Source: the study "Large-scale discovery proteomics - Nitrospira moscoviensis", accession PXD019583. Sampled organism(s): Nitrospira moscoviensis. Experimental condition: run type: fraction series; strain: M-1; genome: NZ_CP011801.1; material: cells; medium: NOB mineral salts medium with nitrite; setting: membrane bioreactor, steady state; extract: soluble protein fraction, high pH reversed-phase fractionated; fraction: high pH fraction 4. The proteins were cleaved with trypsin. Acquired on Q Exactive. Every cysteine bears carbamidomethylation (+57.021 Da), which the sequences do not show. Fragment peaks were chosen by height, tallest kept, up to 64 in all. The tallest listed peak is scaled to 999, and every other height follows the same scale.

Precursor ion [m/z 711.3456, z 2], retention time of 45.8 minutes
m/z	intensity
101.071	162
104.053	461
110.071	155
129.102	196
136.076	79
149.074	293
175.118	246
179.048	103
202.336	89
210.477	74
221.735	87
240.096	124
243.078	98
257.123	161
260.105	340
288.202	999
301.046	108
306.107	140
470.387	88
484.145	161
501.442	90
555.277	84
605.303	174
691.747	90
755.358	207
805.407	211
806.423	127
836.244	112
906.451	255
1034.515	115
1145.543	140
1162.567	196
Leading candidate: MQQQTSIAMDIR
Est. probability: 90%
Modifications: none
Elemental formula: C57H100N18O20S2
Mass error: -2.5 ppm
Explained intensity: 49%
From protein: Putative RsbT co-antagonist protein rsbRA (NITMOv2_2687, A0A0K2GE18)
Stretches of unproven order: M1-Q2, Q4-I7, A8-D10
Fragment assignments: imm Q (101.071) | imm M (104.053) | y1 (175.118) | b2-17 (243.078) | internal-QQ (257.123) | b2 (260.105) | y2 (288.202) | y5 (605.303) | y9 (1034.515) | y10-17 (1145.543)